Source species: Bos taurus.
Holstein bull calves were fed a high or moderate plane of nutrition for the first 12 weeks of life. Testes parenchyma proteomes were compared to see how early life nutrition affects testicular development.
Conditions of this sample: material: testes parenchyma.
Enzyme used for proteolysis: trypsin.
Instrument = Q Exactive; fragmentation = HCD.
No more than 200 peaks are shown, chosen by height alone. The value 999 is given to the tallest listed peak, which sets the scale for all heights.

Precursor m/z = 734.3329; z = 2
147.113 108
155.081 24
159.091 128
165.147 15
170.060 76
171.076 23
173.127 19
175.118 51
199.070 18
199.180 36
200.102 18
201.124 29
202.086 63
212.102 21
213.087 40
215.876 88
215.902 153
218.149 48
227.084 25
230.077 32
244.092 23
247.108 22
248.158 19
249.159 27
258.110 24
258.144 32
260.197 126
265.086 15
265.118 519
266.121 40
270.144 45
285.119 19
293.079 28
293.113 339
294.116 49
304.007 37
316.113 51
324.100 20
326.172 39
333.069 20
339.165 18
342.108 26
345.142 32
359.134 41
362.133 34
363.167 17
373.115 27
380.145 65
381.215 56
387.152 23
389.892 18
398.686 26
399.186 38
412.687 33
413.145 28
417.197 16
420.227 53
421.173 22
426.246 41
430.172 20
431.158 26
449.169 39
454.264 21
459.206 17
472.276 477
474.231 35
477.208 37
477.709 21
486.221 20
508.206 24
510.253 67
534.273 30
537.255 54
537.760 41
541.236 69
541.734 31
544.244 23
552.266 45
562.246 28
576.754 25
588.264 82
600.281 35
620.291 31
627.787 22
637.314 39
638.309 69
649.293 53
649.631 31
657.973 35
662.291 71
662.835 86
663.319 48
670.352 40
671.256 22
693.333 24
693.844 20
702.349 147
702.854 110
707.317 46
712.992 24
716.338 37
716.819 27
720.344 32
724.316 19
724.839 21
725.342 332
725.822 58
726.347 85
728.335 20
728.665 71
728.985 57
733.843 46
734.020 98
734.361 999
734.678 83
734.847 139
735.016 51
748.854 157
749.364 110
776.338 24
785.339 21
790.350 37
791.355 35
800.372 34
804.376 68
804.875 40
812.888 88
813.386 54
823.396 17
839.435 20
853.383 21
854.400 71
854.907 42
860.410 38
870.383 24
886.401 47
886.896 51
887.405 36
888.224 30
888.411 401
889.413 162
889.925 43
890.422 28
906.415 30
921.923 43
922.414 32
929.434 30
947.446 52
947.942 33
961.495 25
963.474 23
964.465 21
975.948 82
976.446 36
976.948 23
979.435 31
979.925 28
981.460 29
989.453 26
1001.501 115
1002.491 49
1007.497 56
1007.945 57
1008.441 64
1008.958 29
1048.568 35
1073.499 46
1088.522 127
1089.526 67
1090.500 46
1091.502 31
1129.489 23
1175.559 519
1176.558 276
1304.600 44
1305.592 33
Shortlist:
1. YESSLYSQEYAK	near certain, 99%
Modified residues: none
Chemical formula: C66H94N14O24
Monoisotopic mass: 1466.6565 Da
Error: -3.6 ppm
Protein: Microtubule associated protein 1B (MAP1B, A0A3Q1MTY6)
Organism: Bos taurus
Annotation: y1 (147.113); y2-17 (201.124); y2 (218.149); internal QE (258.110); a2 (265.118); a2 isotope (266.121); b2 (293.113); b2 isotope (294.116); internal SQE (345.142); b3-18 (362.133); b3 (380.145); y3 (381.215); internal ESSL (417.197); internal QEY (421.173); b4-18 (449.169); internal YSQE (508.206); y4 (510.253); b5-18 (562.246); y5 (638.309); y6 (725.342); parent-17^2 (725.822); y6 isotope (726.347); y7 (888.411); y7 isotope (889.413); y7 2nd isotope (890.422); y8 (1001.501); y9 (1088.522); y9 isotope (1089.526); y10 (1175.559); y10 isotope (1176.558); y11 (1304.600); y11 isotope (1305.592)